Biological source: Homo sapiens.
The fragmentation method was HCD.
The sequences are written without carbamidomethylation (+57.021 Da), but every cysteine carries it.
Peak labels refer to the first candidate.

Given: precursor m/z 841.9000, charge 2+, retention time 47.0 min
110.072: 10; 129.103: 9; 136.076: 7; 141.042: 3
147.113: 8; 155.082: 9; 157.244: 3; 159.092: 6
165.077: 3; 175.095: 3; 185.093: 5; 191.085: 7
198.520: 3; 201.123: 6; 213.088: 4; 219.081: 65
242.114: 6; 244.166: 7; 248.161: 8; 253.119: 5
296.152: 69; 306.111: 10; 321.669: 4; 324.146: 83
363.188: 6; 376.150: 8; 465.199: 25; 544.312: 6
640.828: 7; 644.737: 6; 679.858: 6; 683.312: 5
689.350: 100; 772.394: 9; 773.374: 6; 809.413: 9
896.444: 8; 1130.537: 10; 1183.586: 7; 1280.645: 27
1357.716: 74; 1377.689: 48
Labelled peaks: 147.113: y(1) +K, 248.161: y(2) +T, 363.188: y(3) +D, 809.413: y(7), 896.444: y(8) +S, 1183.586: y(11) +SSL, 1280.645: y(12) +P, 640.828: y(12)²⁺, 1377.689: y(13) +P, 689.350: y(13)²⁺, 219.081: b(2) +M(+15.99)A, 306.111: b(3) +S, 129.103: y(1)-H2O, 155.082: b(2)-CH4SO, 242.114: b(3)-CH4SO, 191.085: a(2), 185.093: int(SP), 201.123: int(SL)
Sequence: M(+15.99)ASPPSSLSGEFLDTK, highly likely, 90%
Mods: oxidation on M1
Molecular formula: C72H115N17O27S
Monoisotopic mass: 1681.7869 Da
Error: -0.9 ppm
Share of listed intensity explained: 49%
Cleavages seen: 9 of 15
Source protein: Leukocyte immunoglobulin-like receptor subfamily B member 3 (LILRB3, O75022)
Residues: 555-570
Precursor neutral mass: 1681.785 Da
Order taken from the database: M1-A2, S6-L8, G10-L13